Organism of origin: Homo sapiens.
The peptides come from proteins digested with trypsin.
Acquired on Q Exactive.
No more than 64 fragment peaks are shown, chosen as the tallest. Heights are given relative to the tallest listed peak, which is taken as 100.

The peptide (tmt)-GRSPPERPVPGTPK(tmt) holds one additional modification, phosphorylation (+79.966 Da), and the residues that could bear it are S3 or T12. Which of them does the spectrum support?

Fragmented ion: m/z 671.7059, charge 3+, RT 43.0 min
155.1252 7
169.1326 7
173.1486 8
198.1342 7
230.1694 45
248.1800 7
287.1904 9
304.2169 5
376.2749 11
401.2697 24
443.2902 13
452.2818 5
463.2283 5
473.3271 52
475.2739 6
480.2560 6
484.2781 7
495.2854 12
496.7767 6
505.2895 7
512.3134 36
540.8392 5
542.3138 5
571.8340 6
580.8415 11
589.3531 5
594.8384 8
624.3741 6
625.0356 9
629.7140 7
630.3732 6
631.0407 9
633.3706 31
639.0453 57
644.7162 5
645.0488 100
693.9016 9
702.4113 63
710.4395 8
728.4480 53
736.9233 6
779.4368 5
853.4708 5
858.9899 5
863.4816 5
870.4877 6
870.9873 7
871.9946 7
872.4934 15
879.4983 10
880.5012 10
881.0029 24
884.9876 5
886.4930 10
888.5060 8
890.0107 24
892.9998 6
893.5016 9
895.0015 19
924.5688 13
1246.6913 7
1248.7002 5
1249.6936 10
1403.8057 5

Answer: S3 ((tmt)-GRS(ph)PPERPVPGTPK(tmt)). A modification at S3 accounts for y11++ at 702.4113, y5+ at 728.4480 and y7+ at 924.5688, whereas one at T12 does not.

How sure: confident, 98%
Ion assignments: intact tag (230.17); b1+ (287.19); y1+ (376.27); b2+ (443.29); y2+ (473.33); internal PPER (480.26); b3-H3PO4+ (512.31); y8++ (540.84); precursor-H3PO4+++ (639.05); y11-NH3++ (693.90); y11++ (702.41); y5-H2O+ (710.44); y5+ (728.45); y12-H3PO4++ (736.92); y7+ (924.57); y11+ (1403.81)